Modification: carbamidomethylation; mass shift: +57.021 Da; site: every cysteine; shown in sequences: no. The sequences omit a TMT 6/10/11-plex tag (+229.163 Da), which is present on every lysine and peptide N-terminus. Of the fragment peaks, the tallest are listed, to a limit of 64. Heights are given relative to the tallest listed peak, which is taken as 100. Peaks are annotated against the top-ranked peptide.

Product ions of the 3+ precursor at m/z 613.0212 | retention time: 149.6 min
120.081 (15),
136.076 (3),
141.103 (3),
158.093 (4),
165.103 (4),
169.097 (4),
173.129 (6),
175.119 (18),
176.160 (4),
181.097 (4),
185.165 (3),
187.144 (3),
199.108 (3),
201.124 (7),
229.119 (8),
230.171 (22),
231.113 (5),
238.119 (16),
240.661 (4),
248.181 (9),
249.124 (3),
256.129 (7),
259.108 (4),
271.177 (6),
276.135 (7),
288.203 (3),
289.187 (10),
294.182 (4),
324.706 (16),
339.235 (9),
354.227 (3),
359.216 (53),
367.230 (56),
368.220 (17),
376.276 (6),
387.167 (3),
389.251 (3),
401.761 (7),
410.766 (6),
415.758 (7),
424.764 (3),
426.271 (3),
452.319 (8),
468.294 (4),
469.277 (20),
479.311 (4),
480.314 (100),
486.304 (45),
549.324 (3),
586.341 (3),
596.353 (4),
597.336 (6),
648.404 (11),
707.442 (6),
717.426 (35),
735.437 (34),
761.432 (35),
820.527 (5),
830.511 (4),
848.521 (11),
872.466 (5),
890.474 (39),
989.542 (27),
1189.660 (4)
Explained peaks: 175.12 y1, 288.20 y2, 389.25 y3, 486.30 y4, 761.43 y6, 890.47 y7, 989.54 y8, 1189.66 y10, 367.23 b1, 480.31 b2, 240.66 b2++, 289.19 b3++, 648.40 b4, 324.71 b4++, 735.44 b5, 368.22 b5++, 848.52 b6, 424.76 b6++, 158.09 y1-NH3, 271.18 y2-NH3, 468.29 y4-H2O, 469.28 y4-NH3, 596.35 y5-H2O, 597.34 y5-NH3, 872.47 y7-H2O, 717.43 b5-H2O, 359.22 b5-H2O++, 830.51 b6-H2O, 415.76 b6-H2O++, 339.24 a1, 452.32 a2, 707.44 a5, 820.53 a6, 141.10 internal PA-CO, 169.10 internal PA, 173.13 internal SI-CO, 181.10 internal PT-H2O, 199.11 internal PT, 201.12 internal SI, 229.12 internal VE, 238.12 internal PAS-H2O, 256.13 internal PAS, 276.14 internal FQ, 120.08 immonium F, 230.17 tag ion
Ranking:
1) HLPASIVEFQPTLR (prob. 0.99)
Calculated mass: 1836.0461 Da | Precursor mass error: -2.3 ppm | Explained intensity: 90% | Bonds covered: 12 of 13 | Measured neutral mass: 1836.042 Da | Residues the ladder does not order: F9-Q10

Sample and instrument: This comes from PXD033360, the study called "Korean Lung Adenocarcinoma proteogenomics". Origin (species): Homo sapiens. Recorded for this sample: material: lung tissue; clinical group: never-smoker lung adenocarcinoma without EGFR or ALK alteration; extract: tryptic peptides, high-pH reversed-phase fraction, global proteome; fraction: 10. The digesting enzyme was trypsin. The spectra come from Q Exactive, and fragmentation was by HCD.